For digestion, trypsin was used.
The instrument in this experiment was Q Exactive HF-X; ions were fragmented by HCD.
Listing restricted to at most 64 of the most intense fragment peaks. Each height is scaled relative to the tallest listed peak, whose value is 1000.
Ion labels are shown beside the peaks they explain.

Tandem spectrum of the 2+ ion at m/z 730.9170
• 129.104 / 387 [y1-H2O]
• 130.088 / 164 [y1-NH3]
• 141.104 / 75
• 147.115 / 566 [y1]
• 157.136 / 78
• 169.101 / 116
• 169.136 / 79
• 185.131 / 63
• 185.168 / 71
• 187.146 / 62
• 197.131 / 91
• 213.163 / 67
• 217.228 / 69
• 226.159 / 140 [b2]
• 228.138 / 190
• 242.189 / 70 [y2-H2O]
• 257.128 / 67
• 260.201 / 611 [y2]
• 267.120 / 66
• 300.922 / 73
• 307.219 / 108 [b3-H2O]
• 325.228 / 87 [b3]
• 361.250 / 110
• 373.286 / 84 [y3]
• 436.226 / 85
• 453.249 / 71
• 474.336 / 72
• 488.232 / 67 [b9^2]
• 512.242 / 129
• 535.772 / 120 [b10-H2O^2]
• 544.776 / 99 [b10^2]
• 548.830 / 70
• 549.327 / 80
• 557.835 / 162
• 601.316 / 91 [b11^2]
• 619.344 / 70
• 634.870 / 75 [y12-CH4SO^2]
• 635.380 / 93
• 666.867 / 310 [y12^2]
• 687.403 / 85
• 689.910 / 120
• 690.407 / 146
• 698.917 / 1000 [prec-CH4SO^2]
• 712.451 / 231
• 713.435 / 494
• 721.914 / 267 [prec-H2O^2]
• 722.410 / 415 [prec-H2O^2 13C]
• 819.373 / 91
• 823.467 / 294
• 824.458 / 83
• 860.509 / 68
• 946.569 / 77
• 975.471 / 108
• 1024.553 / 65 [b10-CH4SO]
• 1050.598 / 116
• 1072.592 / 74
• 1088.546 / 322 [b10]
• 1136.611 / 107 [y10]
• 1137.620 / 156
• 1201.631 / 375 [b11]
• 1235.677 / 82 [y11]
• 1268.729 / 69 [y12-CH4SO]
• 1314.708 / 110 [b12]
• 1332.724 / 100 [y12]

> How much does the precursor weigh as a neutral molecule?
1459.819 Da, found by subtracting 1.00728 from the m/z and multiplying the difference by 2.

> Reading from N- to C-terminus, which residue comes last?
Lysine (K).

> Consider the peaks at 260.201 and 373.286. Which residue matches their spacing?
The spacing comes out at 113.085. That corresponds to leucine or isoleucine (L/I), residue mass 113.084.

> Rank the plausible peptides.
KPVEM[+15.9949]TGESLIIK - firm